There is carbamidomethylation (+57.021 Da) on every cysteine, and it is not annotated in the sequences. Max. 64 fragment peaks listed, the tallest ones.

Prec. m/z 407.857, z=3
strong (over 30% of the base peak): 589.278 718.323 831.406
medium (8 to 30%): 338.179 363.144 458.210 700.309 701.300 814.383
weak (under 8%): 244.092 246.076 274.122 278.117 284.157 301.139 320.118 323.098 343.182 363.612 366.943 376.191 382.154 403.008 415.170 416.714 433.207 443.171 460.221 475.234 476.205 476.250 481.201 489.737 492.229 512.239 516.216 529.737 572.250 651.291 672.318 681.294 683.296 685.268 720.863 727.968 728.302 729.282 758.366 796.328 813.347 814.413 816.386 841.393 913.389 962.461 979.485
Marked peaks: y5 = 718.323, y4 = 589.278, y6 = 831.406, y2 = 338.179, y5-H2O = 700.309, y5-NH3 = 701.300, y6-NH3 = 814.383, y3-NH3 = 458.210, y3 = 475.234, y7 2+ = 489.737, internal NHY = 415.170, b3 = 244.092, y4-NH3 = 572.250, internal GDFL = 433.207
Possible sequences:
1) AGDFLENHYR - 99%
Chemical formula: C54H76N16O17; Calculated mass: 1220.5574 Da; Share of listed intensity explained: 66%; Backbone bonds with an ion: 6 of 9; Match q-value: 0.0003; Precursor neutral mass: 1220.549 Da; Order not shown by the fragments: A1-D3, Y9-R10

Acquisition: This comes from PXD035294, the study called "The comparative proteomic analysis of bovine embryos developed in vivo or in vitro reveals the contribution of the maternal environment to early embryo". The sample derives from Bos taurus. Digestion enzyme: trypsin. Instrument | timsTOF.